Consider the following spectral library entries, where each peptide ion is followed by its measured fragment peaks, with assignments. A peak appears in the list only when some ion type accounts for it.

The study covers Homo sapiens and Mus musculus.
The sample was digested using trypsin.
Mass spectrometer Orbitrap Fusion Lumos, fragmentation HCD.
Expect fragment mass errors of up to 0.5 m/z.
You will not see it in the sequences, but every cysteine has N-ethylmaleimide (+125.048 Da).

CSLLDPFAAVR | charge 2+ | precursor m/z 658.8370
120.1 23 Imm-F
288.2 15 a2
298.1 39 b2-18
316.2 84 b2
411.1 25 b3-18
416.4 13 y4
429.2 42 b3
639.3 15 b5-18
775.4 80 y7
776.4 27 y7 13C
888.5 100 y8
889.4 34 y8 13C
1001.6 34 y9
ID confidence: almost certain